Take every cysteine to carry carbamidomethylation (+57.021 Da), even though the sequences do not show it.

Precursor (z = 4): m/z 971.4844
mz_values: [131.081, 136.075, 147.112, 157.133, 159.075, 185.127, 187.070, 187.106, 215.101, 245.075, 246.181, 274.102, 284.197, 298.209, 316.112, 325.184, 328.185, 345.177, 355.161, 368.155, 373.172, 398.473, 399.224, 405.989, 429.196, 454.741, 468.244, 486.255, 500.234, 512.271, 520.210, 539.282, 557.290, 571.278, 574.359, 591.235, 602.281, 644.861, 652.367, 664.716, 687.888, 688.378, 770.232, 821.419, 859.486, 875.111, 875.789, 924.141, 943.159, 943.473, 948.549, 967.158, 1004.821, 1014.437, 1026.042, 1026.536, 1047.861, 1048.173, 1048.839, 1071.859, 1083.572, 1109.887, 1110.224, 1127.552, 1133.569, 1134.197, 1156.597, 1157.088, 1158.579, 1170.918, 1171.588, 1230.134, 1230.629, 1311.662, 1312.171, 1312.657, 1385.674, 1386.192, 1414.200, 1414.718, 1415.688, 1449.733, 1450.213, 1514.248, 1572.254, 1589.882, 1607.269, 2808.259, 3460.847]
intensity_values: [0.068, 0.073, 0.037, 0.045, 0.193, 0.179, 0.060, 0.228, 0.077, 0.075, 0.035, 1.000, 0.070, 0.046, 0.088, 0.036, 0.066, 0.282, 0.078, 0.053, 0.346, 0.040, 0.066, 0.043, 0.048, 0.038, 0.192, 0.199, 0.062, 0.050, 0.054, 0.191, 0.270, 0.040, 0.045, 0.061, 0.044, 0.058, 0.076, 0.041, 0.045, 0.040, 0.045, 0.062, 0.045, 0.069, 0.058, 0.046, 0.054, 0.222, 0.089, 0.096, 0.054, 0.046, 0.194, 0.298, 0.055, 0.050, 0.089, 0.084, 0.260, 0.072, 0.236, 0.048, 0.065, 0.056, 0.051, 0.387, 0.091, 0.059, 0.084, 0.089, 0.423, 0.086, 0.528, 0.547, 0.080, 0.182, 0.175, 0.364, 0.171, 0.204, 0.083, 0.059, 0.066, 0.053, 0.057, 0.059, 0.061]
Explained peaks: [(147.112, "y1 +K"), (246.181, "y2 +V"), (574.359, "y6"), (948.549, "y9 +FNI"), (644.861, "y12^2+ +PKN[+0.9840]"), (688.378, "y13^2+ +S"), (1589.882, "y15 +VD"), (859.486, "y16^2+ +K"), (1026.536, "y19^2+ +GNY"), (1083.572, "y20^2+ +N"), (1157.088, "y21^2+ +F"), (1230.629, "y22^2+ +F"), (1312.171, "y23^2+ +Y"), (875.111, "y23^3+"), (1385.674, "y24^2+ +F"), (924.141, "y24^3+"), (1414.200, "y25^2+ +G"), (943.159, "y25^3+"), (1449.733, "y26^2+ +A"), (1514.248, "y27^2+ +E"), (1048.173, "y28^3+ +D"), (1607.269, "y29^2+ +A"), (1071.859, "y29^3+"), (1170.918, "y32^3+ +LAL"), (159.075, "b2 +SA"), (274.102, "b3 +D"), (373.172, "b4 +V"), (486.255, "b5 +L"), (557.290, "b6 +A"), (1127.552, "b31^3+"), (355.161, "b4-18"), (468.244, "b5-18"), (539.282, "b6-18"), (652.367, "b7-18"), (131.081, "a2"), (345.177, "a4"), (157.133, "internal LA-28"), (185.127, "internal LA"), (187.070, "internal AD"), (187.106, "internal DV-28"), (215.101, "internal DV"), (245.075, "internal DE"), (284.197, "internal VLA"), (298.209, "internal LAL"), (316.112, "internal ADE"), (328.185, "internal DVL"), (399.224, "internal ADVL"), (429.196, "internal LADE"), (136.075, "immonium Y")]
Peptide: SADVLALADEAGFYFFNGNYKVDSPKN[+0.9840]FNIAGTVVK (confidence 0.75); else SADVLALADEAGFYFFN[+0.9840]GNYKVDSPKNFNIAGTVVK (confidence 0.15)
The peaks do not settle the modification site.
Source protein: ADAMTS-like protein 2 (Adamtsl2, Q7TSK7)
Protein positions: 250-285
Taxon: Mus musculus
Measured neutral mass: 3881.908 Da

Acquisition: This sample is of Mus musculus origin. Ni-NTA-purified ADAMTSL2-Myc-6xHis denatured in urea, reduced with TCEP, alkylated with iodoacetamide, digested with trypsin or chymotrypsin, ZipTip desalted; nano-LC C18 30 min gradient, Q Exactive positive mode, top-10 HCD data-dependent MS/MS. Experimental condition: strain: HEK293T (expression host); material: purified recombinant ADAMTSL2-Myc-6xHis protein. The digestion used trypsin. Mass spectrometer Q Exactive, fragmentation HCD.